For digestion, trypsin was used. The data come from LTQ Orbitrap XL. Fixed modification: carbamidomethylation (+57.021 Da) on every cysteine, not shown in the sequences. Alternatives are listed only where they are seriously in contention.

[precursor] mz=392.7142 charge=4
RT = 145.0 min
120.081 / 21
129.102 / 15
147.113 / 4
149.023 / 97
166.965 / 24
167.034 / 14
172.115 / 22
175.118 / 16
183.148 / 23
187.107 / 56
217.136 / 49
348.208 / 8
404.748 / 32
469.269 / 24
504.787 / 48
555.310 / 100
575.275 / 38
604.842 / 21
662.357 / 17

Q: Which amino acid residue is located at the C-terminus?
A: R (arginine).

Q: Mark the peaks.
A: y1 (175.118), y5(2+) (348.208), y6(2+) (404.748), y7(2+) (469.269), y8(2+) (504.787), y9(2+) (555.310), y10(2+) (604.842), y11(2+) (662.357), a2 (217.136)

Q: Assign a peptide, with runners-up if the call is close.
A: MLDVTAELHNLRR (confidence 0.99)

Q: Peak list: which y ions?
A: y1, y5, y6, y7, y8, y9, y10 and y11.

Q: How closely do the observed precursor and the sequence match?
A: Expected m/z 392.7148; deviation -1.5 ppm.

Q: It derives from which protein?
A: Adenylosuccinate synthetase (purA, Q88DD8), residues 202 to 214.